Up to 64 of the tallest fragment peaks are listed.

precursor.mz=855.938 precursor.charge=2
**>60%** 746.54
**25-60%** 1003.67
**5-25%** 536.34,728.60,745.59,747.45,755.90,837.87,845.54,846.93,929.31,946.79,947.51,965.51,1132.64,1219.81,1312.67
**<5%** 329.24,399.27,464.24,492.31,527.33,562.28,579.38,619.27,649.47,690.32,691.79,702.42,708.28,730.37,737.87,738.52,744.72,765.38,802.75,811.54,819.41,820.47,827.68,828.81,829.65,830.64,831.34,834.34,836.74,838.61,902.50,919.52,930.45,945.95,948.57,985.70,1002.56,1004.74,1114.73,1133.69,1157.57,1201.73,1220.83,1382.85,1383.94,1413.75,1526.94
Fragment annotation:
| m/z | ion |
|---|---|
| 399.27 | y3 +TLR(+10.01) |
| 536.34 | y4 +H |
| 649.47 | y5 +L |
| 746.54 | y6 +P |
| 845.54 | y7 +V |
| 946.79 | y8 +T |
| 1003.67 | y9 +G |
| 1132.64 | y10 +E |
| 1219.81 | y11 +S |
| 1382.85 | y12 +Y |
| 755.90 | y13^2 +Q |
| 820.47 | y14^2 +E |
| 329.24 | b3 +AEQ |
| 492.31 | b4 +Y |
| 708.28 | b6 +SE |
| 765.38 | b7 +G |
| 965.51 | b9 +TV |
| 1312.67 | b12 +PLH |
| 1413.75 | b13 +T |
| 1526.94 | b14 +L |
| 728.60 | y6-H2O |
| 985.70 | y9-H2O |
| 1201.73 | y11-H2O |
| 562.28 | b5-NH3 |
| 690.32 | b6-H2O |
| 947.51 | b9-H2O |
| 1157.57 | b11-H2O |
| 846.93 | parent-H2O^2 |
| 747.45 | y6 isotope |
| 1004.74 | y9 isotope |
| 1133.69 | y10 isotope |
| 1220.83 | y11 isotope |
| 1383.94 | y12 isotope |
Putative IDs:
- AEQYSEGTVPLHTLR(+10.01) (confidence 0.99)
PTMs: a heavy SILAC label on R15 | Molecular formula: C68[13C]6H117N17[15N]4O25 | Calculated monoisotopic mass: 1709.8612 Da | Intensity explained: 79% | Backbone bonds with an ion: 14 of 14 | Protein's organism: Staphylococcus aureus | Residues whose order the peaks leave open: none

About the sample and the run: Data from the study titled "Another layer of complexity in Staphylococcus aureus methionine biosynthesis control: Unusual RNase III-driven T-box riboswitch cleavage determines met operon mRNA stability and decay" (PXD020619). The analysed material came from Staphylococcus aureus subsp. aureus str. Newman. The proteins had been digested by trypsin. Fragmentation mode: CID. Expect fragment mass errors of up to 0.5 m/z.